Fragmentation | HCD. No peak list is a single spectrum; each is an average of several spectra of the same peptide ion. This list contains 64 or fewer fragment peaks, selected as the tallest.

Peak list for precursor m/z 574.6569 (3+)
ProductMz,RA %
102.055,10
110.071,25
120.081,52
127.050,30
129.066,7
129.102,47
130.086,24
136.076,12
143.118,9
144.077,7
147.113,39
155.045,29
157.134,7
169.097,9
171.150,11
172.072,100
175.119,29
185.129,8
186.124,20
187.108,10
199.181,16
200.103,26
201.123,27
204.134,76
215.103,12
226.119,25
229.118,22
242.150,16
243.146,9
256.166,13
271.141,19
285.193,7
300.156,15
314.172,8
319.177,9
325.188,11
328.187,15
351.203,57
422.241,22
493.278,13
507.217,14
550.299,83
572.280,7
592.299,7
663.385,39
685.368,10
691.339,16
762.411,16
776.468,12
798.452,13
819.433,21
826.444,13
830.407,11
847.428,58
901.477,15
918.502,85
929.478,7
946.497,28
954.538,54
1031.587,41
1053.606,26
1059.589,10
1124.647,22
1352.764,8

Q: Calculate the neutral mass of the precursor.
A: 1720.949 Da; that is (m/z − 1.00728) times 3.

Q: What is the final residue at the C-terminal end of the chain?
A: K = lysine.

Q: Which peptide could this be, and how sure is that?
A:
  GNVVDLAVGVIIGAAFGK plus a sodium ion in place of a proton (+21.982 Da), site not determined: 99%

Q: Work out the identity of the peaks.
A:
ion	m/z
y1	147.113
y2	204.134
y3	351.203
y4	422.241
y5	493.278
y6	550.299
y7	663.385
y8	776.468
y14	1352.764
b2	172.072
b3	271.141
b5	507.217
b7	691.339
b9	847.428
b10	946.497
b11	1059.589
y1-H2O	129.102
y1-NH3	130.086
y2-H2O	186.124
y2-NH3	187.108
b2-NH3	155.045
b9-NH3	830.407
b10-NH3	929.478
a2	144.077
a3	243.146
a9	819.433
a10	918.502
a11	1031.587
int. GA	129.066
int. LA-CO	157.134
int. LA	185.129
int. GAA	200.103
int. IGA	242.150
int. VGV	256.166
imm. F	120.081

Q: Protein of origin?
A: Large-conductance mechanosensitive channel (mscL, P0A742), residues 14 to 31.

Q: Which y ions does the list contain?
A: y1, y2, y3, y4, y5, y6, y7, y8 and y14.

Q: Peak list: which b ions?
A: b2, b3, b5, b7, b9, b10 and b11.